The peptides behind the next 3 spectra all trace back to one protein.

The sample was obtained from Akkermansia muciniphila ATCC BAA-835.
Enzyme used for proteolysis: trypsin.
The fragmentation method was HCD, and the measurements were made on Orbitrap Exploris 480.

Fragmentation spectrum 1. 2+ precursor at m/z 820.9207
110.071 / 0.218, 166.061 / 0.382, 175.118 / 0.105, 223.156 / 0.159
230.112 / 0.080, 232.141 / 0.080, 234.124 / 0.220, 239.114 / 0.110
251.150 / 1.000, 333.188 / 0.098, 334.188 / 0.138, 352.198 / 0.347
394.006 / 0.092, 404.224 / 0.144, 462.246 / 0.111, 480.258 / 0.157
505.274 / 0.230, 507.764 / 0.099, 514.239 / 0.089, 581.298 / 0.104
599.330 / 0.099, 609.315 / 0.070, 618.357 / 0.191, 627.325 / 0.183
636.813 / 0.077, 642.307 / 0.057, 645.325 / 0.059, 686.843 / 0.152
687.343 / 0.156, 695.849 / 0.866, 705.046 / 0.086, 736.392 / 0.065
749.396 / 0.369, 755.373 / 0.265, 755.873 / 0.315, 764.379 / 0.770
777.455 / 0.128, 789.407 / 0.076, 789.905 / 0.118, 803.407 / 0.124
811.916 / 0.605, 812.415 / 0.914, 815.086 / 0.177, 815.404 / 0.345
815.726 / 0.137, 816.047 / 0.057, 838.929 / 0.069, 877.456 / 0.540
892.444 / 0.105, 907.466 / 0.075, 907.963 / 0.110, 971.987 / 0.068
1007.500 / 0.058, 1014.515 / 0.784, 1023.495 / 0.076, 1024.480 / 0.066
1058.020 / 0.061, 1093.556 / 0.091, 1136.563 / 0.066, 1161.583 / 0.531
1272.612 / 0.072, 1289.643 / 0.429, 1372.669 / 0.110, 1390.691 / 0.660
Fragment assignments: [(175.118, "y1 +R"), (232.141, "y2 +G"), (333.188, "y3 +T"), (404.224, "y4 +A"), (505.274, "y5 +T"), (618.357, "y6 +L"), (749.396, "y7 +M"), (877.456, "y8 +Q"), (1014.515, "y9 +H"), (507.764, "y9^2+"), (1161.583, "y10 +F"), (581.298, "y10^2+"), (1289.643, "y11 +Q"), (645.325, "y11^2+"), (1390.691, "y12 +T"), (695.849, "y12^2+"), (251.150, "b2 +IH"), (352.198, "b3 +T"), (480.258, "b4 +Q"), (627.325, "b5 +F"), (764.379, "b6 +H"), (892.444, "b7 +Q"), (1136.563, "b9 +ML"), (1272.612, "y11-NH3"), (636.813, "y11-NH3^2+"), (1372.669, "y12-H2O"), (686.843, "y12-H2O^2+"), (755.373, "y13-H2O^2+"), (334.188, "b3-H2O"), (462.246, "b4-H2O"), (609.315, "b5-H2O"), (223.156, "a2"), (599.330, "a5"), (736.392, "a6"), (811.916, "p-H2O^2+"), (812.415, "p-NH3^2+"), (230.112, "TQ internal"), (239.114, "HT internal"), (514.239, "HTQF internal"), (110.071, "Imm-H"), (687.343, "y12-H2O^2+ M+1"), (755.873, "y13-H2O^2+ M+1")]
First choice: IHTQFHQMLTATGR - 99%

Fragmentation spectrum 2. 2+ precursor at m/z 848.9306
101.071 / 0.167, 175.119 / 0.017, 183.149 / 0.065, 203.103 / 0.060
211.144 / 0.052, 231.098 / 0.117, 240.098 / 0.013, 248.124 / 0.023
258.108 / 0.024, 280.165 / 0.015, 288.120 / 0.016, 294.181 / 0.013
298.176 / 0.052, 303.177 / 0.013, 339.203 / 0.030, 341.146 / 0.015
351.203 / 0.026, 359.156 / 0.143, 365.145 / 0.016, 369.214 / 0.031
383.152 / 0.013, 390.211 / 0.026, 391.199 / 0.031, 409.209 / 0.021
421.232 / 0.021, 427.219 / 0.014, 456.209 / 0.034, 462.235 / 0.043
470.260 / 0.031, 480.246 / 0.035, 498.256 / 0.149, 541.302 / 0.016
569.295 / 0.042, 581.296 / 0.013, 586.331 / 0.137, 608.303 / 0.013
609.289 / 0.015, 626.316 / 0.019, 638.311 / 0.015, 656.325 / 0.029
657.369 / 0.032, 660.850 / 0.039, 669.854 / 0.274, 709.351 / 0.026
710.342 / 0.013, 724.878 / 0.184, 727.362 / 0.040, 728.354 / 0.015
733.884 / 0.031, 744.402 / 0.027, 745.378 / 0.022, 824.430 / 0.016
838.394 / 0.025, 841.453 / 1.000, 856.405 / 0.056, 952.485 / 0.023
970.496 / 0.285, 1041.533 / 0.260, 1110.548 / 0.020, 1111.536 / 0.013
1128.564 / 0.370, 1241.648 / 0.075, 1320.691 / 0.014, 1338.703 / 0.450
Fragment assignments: [(175.119, "y1 +R"), (303.177, "y3 +GA"), (390.211, "y4 +S"), (586.331, "y6 +PV"), (657.369, "y7 +A"), (744.402, "y8 +S"), (841.453, "y9 +P"), (421.232, "y9^2+"), (970.496, "y10 +E"), (1041.533, "y11 +A"), (1128.564, "y12 +S"), (1241.648, "y13 +L"), (1338.703, "y14 +P"), (669.854, "y14^2+"), (733.884, "y15^2+ +Q"), (231.098, "b2 +TE"), (359.156, "b3 +Q"), (456.209, "b4 +P"), (569.295, "b5 +L"), (656.325, "b6 +S"), (727.362, "b7 +A"), (856.405, "b8 +E"), (1111.536, "b11 +PSA"), (824.430, "y9-NH3"), (952.485, "y10-H2O"), (1110.548, "y12-H2O"), (1320.691, "y14-H2O"), (660.850, "y14-H2O^2+"), (724.878, "y15-H2O^2+"), (341.146, "b3-H2O"), (638.311, "b6-H2O"), (709.351, "b7-H2O"), (710.342, "b7-NH3"), (838.394, "b8-H2O"), (203.103, "a2"), (541.302, "a5"), (183.149, "PL-CO internal"), (211.144, "PL internal"), (240.098, "EQ-H2O internal"), (258.108, "EQ internal"), (280.165, "PLS-H2O internal"), (288.120, "SAE internal"), (298.176, "PLS internal"), (339.203, "QPL internal"), (369.214, "PLSA internal"), (498.256, "PLSAE internal"), (101.071, "Imm-Q")]
First choice: TEQPLSAEPSAPVSGAR - 99%

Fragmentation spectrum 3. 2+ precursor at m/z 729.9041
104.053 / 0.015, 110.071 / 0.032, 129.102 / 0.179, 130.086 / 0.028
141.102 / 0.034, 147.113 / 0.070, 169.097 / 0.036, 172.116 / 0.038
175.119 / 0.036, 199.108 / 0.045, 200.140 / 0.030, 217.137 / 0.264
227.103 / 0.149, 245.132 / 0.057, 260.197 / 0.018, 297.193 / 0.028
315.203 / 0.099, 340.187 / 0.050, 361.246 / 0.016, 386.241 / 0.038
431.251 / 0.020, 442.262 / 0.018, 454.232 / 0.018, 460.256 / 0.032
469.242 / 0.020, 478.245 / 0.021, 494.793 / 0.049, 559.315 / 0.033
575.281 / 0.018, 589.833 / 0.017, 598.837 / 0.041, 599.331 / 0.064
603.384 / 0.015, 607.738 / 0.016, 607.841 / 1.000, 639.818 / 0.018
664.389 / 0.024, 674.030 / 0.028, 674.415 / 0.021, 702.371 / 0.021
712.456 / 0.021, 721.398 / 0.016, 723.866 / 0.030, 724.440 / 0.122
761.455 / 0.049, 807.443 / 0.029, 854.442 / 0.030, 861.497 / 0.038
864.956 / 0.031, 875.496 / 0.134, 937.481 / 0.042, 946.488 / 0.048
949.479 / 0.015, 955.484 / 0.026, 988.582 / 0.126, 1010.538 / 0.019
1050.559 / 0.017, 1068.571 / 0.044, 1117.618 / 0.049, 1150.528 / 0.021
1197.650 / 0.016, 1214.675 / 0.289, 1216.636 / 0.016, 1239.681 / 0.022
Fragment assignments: [(147.113, "y1 +K"), (260.197, "y2 +I"), (361.246, "y3 +T"), (603.384, "y5 +NK"), (674.415, "y6 +A"), (761.455, "y7 +S"), (875.496, "y8 +N"), (988.582, "y9 +I"), (494.793, "y9^2+"), (1117.618, "y10 +E"), (559.315, "y10^2+"), (1214.675, "y11 +P"), (607.841, "y11^2+"), (664.389, "y12^2+ +I"), (245.132, "b2 +MI"), (129.102, "y1-H2O"), (130.086, "y1-NH3"), (1197.650, "y11-NH3"), (598.837, "y11-H2O^2+"), (599.331, "y11-NH3^2+"), (217.137, "a2"), (199.108, "PE-CO internal"), (227.103, "PE internal"), (340.187, "IPE internal"), (454.232, "PEIN internal"), (104.053, "Imm-M")]
First choice: MIPEINSANKTIK - 99%

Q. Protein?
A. DNA polymerase I (polA, B2UNN5).

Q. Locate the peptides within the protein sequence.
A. TEQPLSAEPSAPVSGAR (317-333), IHTQFHQMLTATGR (672-685), MIPEINSANKTIK (842-854).

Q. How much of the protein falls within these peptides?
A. Covered residues: 44/945 (5%).